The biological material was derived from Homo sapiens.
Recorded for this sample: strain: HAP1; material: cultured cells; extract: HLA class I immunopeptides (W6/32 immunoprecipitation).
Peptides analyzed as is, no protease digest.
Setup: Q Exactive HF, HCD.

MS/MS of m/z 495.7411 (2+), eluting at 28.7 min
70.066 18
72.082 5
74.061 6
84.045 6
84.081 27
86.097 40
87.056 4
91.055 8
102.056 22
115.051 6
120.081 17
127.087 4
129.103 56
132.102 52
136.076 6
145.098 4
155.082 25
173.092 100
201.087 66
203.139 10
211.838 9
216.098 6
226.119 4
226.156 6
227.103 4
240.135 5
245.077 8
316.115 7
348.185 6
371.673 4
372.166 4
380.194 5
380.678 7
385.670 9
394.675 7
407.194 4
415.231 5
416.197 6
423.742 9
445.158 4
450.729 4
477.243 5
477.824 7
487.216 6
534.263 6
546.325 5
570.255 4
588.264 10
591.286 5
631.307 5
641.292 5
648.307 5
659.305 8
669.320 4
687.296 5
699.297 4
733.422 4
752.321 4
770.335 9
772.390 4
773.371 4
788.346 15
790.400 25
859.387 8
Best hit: AEDEKNTAL
Posterior probability: 98%
Elemental formula: C40H67N11O18 | Intensity explained: 62% | Bond coverage: 6 of 8 | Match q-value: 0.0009 | Protein: Superkiller complex protein 3 (SKIC3, Q6PGP7) | Protein positions: 1248-1256 | Taxon: Homo sapiens | Neutral mass: 989.468 Da | Order not shown by the fragments: A1-E2, K5-N6
Peaks accounted for:
74.061 Imm-T
84.045 Imm-E-H2O
84.081 Imm-K-NH3
86.097 Imm-L/I
87.056 Imm-N
102.056 Imm-E
132.102 y1
173.092 a2
201.087 b2
203.139 y2
216.098 NT internal
245.077 ED internal
316.115 b3
385.670 b7-H2O++
394.675 b7++
415.231 KNTA internal
445.158 b4
487.216 DEKN internal
546.325 y5
659.305 a6
687.296 b6
770.335 b7-H2O
772.390 y7-H2O
773.371 y7-NH3
788.346 b7
790.400 y7
859.387 b8